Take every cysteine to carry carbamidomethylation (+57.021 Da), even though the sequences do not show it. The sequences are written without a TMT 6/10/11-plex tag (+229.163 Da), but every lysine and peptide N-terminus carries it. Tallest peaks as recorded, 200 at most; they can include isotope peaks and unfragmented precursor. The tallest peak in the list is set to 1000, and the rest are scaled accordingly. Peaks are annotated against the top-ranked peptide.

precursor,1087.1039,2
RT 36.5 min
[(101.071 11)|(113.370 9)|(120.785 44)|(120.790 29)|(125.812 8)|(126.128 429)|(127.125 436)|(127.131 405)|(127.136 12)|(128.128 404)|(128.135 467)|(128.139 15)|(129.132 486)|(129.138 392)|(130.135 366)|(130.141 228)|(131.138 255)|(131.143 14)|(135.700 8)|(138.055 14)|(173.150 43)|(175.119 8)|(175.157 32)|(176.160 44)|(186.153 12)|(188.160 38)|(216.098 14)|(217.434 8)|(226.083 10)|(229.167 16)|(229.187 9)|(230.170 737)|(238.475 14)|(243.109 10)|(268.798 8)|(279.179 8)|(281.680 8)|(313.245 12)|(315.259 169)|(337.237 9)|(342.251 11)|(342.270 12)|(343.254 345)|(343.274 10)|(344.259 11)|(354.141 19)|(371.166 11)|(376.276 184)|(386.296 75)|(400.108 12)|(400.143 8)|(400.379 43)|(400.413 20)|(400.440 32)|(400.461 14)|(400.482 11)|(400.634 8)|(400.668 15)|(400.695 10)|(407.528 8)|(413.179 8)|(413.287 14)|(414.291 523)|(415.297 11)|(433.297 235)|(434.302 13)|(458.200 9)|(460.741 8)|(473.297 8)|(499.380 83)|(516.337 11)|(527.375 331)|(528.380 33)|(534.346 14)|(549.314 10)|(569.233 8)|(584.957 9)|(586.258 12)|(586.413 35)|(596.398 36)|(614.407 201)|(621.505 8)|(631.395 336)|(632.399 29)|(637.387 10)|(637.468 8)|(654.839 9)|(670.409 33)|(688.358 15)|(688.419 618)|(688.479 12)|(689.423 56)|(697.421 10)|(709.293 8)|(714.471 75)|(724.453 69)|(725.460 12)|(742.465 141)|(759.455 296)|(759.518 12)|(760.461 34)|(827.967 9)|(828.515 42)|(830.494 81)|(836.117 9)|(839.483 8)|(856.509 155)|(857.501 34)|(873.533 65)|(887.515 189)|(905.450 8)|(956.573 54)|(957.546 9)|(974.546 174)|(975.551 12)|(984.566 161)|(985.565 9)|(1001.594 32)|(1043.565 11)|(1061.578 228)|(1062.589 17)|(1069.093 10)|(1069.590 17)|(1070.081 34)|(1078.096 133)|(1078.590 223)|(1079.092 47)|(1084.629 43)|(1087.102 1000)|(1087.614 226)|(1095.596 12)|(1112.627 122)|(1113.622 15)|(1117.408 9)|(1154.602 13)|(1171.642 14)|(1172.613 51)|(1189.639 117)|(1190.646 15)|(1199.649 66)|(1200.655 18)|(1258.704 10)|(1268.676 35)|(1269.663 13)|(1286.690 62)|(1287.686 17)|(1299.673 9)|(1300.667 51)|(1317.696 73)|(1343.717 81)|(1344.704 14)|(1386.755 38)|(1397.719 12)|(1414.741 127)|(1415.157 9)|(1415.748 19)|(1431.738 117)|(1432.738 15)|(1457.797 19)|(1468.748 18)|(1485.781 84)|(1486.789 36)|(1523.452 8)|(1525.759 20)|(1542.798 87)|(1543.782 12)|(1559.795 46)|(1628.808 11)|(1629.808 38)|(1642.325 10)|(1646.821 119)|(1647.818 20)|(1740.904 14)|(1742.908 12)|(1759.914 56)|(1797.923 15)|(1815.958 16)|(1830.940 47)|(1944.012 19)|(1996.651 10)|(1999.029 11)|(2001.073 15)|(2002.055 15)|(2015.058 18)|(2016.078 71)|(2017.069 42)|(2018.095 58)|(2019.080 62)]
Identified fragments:
  376.276 y1
  433.297 y2
  534.346 y3
  631.395 y4
  688.419 y5
  759.455 y6
  830.494 y7
  887.515 y8
  974.546 y9
  1061.578 y10
  1189.639 y11
  1317.696 y12
  1431.738 y13
  1559.795 y14
  1646.821 y15
  1759.914 y16
  1830.940 y17
  343.254 b1
  414.291 b2
  527.375 b3
  614.407 b4
  742.465 b5
  856.509 b6
  984.566 b7
  1112.627 b8
  1199.649 b9
  1286.690 b10
  1343.717 b11
  1414.741 b12
  1485.781 b13
  1542.798 b14
  1740.904 b16
  1797.923 b17
  516.337 y3-H2O
  670.409 y5-H2O
  1043.565 y10-H2O
  1172.613 y11-NH3
  1299.673 y12-H2O
  1300.667 y12-NH3
  1628.808 y15-H2O
  1629.808 y15-NH3
  596.398 b4-H2O
  724.453 b5-H2O
  839.483 b6-NH3
  1095.596 b8-NH3
  1268.676 b10-H2O
  1269.663 b10-NH3
  1397.719 b12-NH3
  1468.748 b13-NH3
  315.259 a1
  386.296 a2
  499.380 a3
  586.413 a4
  714.471 a5
  828.515 a6
  956.573 a7
  1084.629 a8
  1386.755 a12
  1457.797 a13
  1078.096 precursor-H2O++
  1078.590 precursor-NH3++
  1087.102 precursor++
  216.098 int(SQ)
  243.109 int(QN)
  371.166 int(QNQ)
  458.200 int(SQNQ)
  101.071 imm Q
  230.170 cleaved tag
  126.128 reporter
  127.125 reporter
  127.131 reporter
  127.136 reporter
  128.128 reporter
  128.135 reporter
  128.139 reporter
  129.132 reporter
  129.138 reporter
  130.135 reporter
  130.141 reporter
  131.138 reporter
  131.143 reporter
  344.259 b1 isotope
  415.297 b2 isotope
  434.302 y2 isotope
  528.380 b3 isotope
  632.399 y4 isotope
  689.423 y5 isotope
  725.460 b5-H2O isotope
  760.461 y6 isotope
  975.551 y9 isotope
  985.565 b7 isotope
  1062.589 y10 isotope
  1079.092 precursor-NH3++ isotope
  1113.622 b8 isotope
  1190.646 y11 isotope
  1200.655 b9 isotope
  1287.686 b10 isotope
  1415.748 b12 isotope
  1432.738 y13 isotope
  1486.789 b13 isotope
  1647.818 y15 isotope
Top candidate: LALSQNQQSSGAAGPTGK [very high, 99%]
Modified residues: only the fixed ones
Elemental formula: C86[13C]8H159N25[15N]2O31
Error: +1.3 ppm
Bonds covered: 17 of 17

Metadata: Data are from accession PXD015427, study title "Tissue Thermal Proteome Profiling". organism=Rattus norvegicus. The digesting enzyme was trypsin. Instrument and fragmentation method: Q Exactive, HCD.